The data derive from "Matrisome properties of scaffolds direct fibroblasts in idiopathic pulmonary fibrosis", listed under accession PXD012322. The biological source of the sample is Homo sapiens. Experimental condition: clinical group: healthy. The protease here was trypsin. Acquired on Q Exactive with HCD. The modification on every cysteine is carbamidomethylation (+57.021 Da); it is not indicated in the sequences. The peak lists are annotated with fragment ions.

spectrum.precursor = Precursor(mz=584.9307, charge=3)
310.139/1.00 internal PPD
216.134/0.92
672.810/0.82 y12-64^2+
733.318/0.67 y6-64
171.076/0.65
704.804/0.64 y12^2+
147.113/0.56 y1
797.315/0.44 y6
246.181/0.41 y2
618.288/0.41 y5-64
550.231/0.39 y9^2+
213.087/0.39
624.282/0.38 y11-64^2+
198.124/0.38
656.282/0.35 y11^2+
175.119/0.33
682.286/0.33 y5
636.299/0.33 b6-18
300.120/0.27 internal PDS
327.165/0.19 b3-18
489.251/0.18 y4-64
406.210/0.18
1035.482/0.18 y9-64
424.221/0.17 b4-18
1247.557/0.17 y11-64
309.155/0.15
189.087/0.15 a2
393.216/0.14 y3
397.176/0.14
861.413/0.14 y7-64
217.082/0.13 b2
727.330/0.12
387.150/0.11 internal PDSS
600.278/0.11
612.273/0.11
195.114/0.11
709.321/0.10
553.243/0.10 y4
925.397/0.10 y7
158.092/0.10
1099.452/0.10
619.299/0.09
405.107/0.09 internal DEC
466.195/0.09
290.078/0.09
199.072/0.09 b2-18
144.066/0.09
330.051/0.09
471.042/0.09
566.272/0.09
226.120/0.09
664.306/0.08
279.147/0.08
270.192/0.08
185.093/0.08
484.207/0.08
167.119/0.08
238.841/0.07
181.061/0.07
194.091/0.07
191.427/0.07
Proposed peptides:
1. ESKPPDSSKDECM(+15.99)VK | 99%
PTMs: oxidation on M13; Monoisotopic mass: 1751.7706 Da; Error: -0.2 ppm; Share of listed intensity explained: 62%; Source protein: Serotransferrin (TF, Q29443); Residues: 351-365; Taxon: Bos taurus; Order taken from the database: E1-S2, P5-D6